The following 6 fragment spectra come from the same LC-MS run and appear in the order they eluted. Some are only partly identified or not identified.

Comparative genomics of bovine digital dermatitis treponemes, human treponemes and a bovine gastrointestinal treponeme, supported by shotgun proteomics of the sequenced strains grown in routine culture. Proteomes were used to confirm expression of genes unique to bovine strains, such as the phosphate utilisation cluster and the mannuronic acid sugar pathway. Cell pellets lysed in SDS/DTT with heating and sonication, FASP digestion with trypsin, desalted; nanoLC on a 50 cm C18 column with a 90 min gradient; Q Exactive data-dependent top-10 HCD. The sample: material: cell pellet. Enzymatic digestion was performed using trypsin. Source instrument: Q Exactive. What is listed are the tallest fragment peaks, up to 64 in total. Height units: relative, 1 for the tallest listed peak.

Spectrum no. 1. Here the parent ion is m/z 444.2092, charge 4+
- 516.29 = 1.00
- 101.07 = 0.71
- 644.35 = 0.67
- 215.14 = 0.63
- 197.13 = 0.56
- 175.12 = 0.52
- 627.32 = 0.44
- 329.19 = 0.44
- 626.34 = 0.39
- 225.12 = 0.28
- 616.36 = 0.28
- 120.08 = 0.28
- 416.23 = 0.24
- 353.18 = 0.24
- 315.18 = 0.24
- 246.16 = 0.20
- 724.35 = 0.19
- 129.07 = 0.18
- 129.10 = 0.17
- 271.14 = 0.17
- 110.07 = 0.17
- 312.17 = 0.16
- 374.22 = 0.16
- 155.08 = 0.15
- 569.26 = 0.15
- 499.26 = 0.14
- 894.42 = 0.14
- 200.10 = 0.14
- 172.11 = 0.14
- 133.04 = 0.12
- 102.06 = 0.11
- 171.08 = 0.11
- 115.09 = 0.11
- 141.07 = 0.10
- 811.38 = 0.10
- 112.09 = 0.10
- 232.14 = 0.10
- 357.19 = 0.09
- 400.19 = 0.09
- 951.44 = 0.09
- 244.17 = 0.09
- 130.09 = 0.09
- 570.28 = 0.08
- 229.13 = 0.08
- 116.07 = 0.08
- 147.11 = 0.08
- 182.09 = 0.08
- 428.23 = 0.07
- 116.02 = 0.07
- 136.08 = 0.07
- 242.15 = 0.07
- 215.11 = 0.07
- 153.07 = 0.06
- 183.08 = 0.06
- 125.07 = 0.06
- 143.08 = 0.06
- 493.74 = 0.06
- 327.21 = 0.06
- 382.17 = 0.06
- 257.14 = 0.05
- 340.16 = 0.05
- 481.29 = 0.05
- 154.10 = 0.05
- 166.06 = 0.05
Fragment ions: imm(Q) (101.07) | imm(E) (102.06) | imm(H) (110.07) | imm(R-NH3) (112.09) | imm(F) (120.08) | imm(C(cam)) (133.04) | y1+ (175.12) | y4-NH3++ (200.10) | y2-NH3+ (215.11) | y2+ (232.14) | a2+ (257.14) | y3-NH3+ (312.17) | y3+ (329.19) | y4+ (416.23) | y5-H2O+ (499.26) | b4+ (570.28) | b6+ (724.35) | b7+ (811.38) | b8-H2O+ (894.42) | b9-H2O+ (951.44)
Proposed peptides:
#1 FHREPGSTGQC[+57.0215]TSPGR - 90%
Molecular formula: C72H112N26O25S | Monoisotopic mass: 1772.8013 Da | Explained intensity: 33% | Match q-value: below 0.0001

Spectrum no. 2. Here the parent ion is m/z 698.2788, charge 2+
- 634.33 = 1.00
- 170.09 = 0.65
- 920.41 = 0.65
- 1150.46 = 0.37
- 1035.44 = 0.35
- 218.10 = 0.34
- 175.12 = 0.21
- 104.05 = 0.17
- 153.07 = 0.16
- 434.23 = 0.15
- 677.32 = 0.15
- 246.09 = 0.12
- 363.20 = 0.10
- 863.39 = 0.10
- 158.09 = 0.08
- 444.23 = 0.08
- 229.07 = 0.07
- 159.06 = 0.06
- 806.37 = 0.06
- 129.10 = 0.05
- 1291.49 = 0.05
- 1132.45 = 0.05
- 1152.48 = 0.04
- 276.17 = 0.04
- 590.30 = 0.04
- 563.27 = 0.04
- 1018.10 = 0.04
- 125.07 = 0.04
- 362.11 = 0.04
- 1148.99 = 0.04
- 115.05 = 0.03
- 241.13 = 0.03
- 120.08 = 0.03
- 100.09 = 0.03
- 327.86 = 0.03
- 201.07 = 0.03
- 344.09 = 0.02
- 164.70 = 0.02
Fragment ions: imm(M) (104.05) | int GG (115.05) | y1-NH3+ (158.09) | y1+ (175.12) | a2+ (218.10) | b2-NH3+ (229.07) | b2+ (246.09) | y2+ (276.17) | b3-NH3+ (344.09) | y3+ (363.20) | y4+ (434.23) | y5+ (563.27) | y6+ (677.32) | y7+ (806.37) | y8+ (863.39) | y9+ (920.41) | y10+ (1035.44) | y11-H2O+ (1132.45) | y11+ (1150.46)
Proposed peptides:
#1 NMDDGGENEASTR - 99%
Molecular formula: C51H82N18O26S | Monoisotopic mass: 1394.5368 Da | Explained intensity: 56% | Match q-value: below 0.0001

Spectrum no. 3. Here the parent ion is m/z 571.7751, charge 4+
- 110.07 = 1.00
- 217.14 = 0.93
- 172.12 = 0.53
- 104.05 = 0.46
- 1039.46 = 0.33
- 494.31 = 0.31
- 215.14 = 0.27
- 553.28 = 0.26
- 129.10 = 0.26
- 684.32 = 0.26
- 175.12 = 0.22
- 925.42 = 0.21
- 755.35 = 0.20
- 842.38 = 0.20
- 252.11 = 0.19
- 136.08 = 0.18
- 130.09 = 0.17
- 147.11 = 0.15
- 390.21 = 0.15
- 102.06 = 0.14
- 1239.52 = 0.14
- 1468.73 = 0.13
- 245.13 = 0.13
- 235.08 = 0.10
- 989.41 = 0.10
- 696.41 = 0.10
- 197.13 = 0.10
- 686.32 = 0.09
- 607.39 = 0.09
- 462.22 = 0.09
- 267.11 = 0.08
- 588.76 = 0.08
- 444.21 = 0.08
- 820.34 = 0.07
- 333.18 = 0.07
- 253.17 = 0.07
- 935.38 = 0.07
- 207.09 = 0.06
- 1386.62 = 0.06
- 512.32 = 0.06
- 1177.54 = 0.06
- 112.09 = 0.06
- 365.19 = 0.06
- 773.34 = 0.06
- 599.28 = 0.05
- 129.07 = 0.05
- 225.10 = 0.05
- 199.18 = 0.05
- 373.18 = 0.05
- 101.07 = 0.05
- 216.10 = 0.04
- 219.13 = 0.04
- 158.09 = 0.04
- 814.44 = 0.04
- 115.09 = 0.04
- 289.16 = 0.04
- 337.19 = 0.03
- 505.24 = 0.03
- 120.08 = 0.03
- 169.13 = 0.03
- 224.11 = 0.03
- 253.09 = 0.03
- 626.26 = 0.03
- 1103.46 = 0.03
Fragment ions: a1+ (102.06) | imm(H) (110.07) | imm(R-NH3) (112.09) | y1-NH3+ (158.09) | y1+ (175.12) | y4+ (505.24) | y7+ (820.34) | y8+ (935.38)
Proposed peptides:
#1 ESSKPLLIAGSEHDAEDENSR - 60%
#2 anything else - 40%
Another precursor seems to contribute: MIINHNM[+15.9949]SAMYSQR (3+, m/z 571.26): b2+ (245.13) | y3+ (390.21) | y4+ (553.28) | y5+ (684.32) | y6+ (755.35) | y7+ (842.38) | y8+ (989.41) | y9+ (1103.46)

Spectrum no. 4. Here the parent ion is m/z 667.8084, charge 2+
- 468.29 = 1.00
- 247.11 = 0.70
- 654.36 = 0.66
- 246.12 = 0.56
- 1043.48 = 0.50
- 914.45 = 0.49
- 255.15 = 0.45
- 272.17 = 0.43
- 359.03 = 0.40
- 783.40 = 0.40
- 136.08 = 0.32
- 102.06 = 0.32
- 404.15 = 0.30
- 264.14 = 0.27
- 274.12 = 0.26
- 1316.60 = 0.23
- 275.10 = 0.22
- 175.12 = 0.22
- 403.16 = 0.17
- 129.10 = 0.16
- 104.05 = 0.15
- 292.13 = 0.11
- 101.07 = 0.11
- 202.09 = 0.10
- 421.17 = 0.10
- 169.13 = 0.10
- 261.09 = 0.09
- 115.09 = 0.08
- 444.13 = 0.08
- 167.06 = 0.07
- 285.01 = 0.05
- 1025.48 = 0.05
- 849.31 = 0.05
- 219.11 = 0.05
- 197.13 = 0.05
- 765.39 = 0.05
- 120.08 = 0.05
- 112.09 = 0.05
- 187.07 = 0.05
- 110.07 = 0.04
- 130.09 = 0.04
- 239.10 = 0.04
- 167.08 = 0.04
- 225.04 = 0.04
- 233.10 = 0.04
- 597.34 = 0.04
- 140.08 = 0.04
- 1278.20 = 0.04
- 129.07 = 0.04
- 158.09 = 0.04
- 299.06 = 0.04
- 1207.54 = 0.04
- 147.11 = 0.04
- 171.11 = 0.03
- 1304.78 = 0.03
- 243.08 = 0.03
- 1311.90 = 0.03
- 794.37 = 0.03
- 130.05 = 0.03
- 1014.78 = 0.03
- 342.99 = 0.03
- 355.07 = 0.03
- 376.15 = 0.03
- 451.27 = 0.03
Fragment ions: a1+ (101.07) | imm(E) (102.06) | imm(M) (104.05) | imm(R-NH3) (112.09) | imm(Y) (136.08) | y1-NH3+ (158.09) | int PV-CO (169.13) | y1+ (175.12) | int EG (187.07) | int PV (197.13) | int EM-CO (233.10) | int EM-H2O (243.08) | y2-NH3+ (255.15) | int EM (261.09) | a2+ (264.14) | y2+ (272.17) | b2-H2O+ (274.12) | b2-NH3+ (275.10) | b2+ (292.13) | b3-H2O+ (403.16) | b3-NH3+ (404.15) | b3+ (421.17) | y4-NH3+ (451.27) | y4+ (468.29) | y5+ (597.34) | y6+ (654.36) | y7-H2O+ (765.39) | y7+ (783.40) | b7-H2O+ (849.31) | y8+ (914.45) | y9-H2O+ (1025.48) | y9+ (1043.48)
Proposed peptides:
#1 QYEMEGEPVPR - 99%
Molecular formula: C57H87N15O20S | Monoisotopic mass: 1333.5973 Da | Explained intensity: 69% | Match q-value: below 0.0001

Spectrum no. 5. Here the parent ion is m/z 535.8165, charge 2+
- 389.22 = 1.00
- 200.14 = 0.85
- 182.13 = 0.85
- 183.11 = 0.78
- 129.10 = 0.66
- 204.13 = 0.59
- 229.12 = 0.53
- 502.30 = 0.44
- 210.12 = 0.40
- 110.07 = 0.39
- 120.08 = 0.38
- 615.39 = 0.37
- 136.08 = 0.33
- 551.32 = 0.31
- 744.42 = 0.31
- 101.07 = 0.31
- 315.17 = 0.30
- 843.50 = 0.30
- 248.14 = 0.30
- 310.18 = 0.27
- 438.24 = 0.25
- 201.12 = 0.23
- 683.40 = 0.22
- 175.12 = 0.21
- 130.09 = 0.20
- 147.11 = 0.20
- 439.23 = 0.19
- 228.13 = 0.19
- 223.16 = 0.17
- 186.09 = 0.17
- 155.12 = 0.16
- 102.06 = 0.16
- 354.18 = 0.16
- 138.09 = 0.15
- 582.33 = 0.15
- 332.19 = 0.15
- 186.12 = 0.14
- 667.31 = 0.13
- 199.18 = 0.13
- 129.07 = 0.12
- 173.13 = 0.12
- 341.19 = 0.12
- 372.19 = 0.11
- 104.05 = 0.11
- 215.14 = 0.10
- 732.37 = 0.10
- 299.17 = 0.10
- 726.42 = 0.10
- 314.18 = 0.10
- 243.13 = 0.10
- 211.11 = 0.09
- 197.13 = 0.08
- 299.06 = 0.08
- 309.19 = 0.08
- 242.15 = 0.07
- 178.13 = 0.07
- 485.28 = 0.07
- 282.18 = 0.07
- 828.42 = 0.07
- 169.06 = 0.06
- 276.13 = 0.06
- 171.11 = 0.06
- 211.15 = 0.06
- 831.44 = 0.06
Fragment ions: a1+ (101.07) | imm(E) (102.06) | y1-H2O+ (129.10) | y1-NH3+ (130.09) | y1+ (147.11) | int IG (171.11) | int GQ (186.09) | y2-H2O+ (186.12) | a2+ (200.14) | int VE-CO (201.12) | y2+ (204.13) | b2-H2O+ (210.12) | b2-NH3+ (211.11) | int EL-CO (215.14) | b2+ (228.13) | int VE (229.12) | int EL (243.13) | int IGQ (299.17) | b3-H2O+ (309.19) | b3-NH3+ (310.18) | y3-H2O+ (314.18) | y3-NH3+ (315.17) | y3+ (332.19) | y4-NH3+ (372.19) | y4+ (389.22) | b4-H2O+ (438.24) | y5+ (502.30) | b5-H2O+ (551.32) | y6+ (615.39) | y7-H2O+ (726.42) | y7+ (744.42) | y8+ (843.50)
Proposed peptides:
#1 QVVELIGQGK - 99%
Molecular formula: C47H83N13O15 | Monoisotopic mass: 1069.6132 Da | Explained intensity: 60% | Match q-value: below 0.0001
Another precursor seems to contribute: GAIVDYLHGK (2+, m/z 536.80): b2+ (129.07) | b3+ (242.15) | y3+ (341.19) | y6+ (732.37) | y7+ (831.44)

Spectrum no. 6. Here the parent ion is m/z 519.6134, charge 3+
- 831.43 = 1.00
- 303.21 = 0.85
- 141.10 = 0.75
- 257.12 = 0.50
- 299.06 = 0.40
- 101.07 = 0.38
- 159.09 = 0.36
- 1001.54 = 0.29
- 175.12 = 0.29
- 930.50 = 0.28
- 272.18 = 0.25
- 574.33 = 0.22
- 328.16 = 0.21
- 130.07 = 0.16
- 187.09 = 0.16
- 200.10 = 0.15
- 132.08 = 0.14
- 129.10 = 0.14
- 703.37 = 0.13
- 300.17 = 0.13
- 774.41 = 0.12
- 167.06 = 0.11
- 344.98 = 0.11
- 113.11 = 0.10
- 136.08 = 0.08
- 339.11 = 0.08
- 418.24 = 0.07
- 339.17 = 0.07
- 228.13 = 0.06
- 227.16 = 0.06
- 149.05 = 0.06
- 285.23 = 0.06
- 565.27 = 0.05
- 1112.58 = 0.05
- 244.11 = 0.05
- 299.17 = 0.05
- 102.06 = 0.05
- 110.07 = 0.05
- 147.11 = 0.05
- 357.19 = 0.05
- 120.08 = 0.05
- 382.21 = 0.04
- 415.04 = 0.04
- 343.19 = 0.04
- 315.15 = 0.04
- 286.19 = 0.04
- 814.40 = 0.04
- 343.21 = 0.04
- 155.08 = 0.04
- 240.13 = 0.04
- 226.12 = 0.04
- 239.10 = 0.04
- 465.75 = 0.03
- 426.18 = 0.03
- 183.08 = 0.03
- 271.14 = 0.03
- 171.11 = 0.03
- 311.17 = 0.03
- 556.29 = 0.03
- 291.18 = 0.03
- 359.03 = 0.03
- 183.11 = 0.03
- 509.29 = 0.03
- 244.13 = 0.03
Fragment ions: imm(E) (102.06) | imm(W) (159.09) | int AV (171.11) | y1+ (175.12) | int AQ (200.10) | int AVG (228.13) | int WG (244.11) | int DK (244.13) | int GAQ (257.12) | int AQA (271.14) | a2+ (272.18) | y2-NH3+ (286.19) | int QAV (299.17) | b2+ (300.17) | y2+ (303.21) | int WGA (315.15) | int GAQA (328.16) | y6-H2O++ (343.19) | b3+ (357.19) | y3+ (418.24) | y9++ (465.75) | b5+ (556.29) | y5+ (574.33) | y6+ (703.37) | y7+ (774.41) | y8-NH3+ (814.40) | y8+ (831.43) | y9+ (930.50) | y10+ (1001.54)
Proposed peptides:
#1 LWGAQAVGAEGVDKR - 99%
Molecular formula: C68H109N21O21 | Monoisotopic mass: 1555.8107 Da | Explained intensity: 60% | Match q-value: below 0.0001